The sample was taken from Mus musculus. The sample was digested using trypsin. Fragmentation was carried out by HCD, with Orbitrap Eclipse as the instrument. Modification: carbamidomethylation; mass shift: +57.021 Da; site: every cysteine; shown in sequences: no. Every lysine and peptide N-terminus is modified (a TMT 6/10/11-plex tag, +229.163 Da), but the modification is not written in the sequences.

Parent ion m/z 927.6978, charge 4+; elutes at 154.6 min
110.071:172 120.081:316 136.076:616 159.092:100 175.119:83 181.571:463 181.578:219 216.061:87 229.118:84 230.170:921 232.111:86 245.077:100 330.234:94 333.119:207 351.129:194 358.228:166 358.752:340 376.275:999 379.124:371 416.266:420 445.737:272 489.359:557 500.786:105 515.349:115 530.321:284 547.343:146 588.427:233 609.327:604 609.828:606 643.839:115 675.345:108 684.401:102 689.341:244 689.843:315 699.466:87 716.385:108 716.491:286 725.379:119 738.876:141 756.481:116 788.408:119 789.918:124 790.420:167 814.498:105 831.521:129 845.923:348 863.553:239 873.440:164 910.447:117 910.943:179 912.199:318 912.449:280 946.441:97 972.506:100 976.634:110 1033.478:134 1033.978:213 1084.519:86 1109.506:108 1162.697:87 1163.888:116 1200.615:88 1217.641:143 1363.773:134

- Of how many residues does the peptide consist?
  Number of residues: 27.

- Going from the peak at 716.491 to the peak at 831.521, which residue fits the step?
  Gap 115.030: aspartate (D), residue mass 115.027.

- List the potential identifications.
  1. QFNRDVLDCVVDEMDFSSM[+15.9949]DLDDALRK | 0.90
2. QFNRDVLDCVVDEM[+15.9949]DFSSMDLDDALRK | 0.05
The doubt is over which residue is modified.

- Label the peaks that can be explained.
  y1: 376.275
y4: 716.491
y4 2+: 358.752
y5: 831.521
y5 2+: 416.266
y7 2+: 530.321
b1: 358.228
b5 2+: 445.737
b8: 1217.641
b8 2+: 609.327
b9 2+: 689.341
b10 2+: 738.876
b11 2+: 788.408
b12 2+: 845.923
b13 2+: 910.447
b15 2+: 1033.478
y2-NH3: 515.349
y4-NH3: 699.466
y5-NH3: 814.498
b5-NH3: 873.440
b6-NH3: 972.506
b8-NH3: 1200.615
a1: 330.234
int. LD: 229.118
int. DE: 245.077
imm. F: 120.081
tag ion: 230.170
b8 2+ isotope: 609.828
b9 2+ isotope: 689.843
b13 2+ isotope: 910.943
b15 2+ isotope: 1033.978

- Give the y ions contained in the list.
  y1, y4, y5 and y7.

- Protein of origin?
  IQ motif and SEC7 domain-containing protein 2 (Iqsec2, Q5DU25), residues 803 to 829.

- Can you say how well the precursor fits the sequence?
  Theoretical m/z = 927.6993, thus error = -1.7 ppm.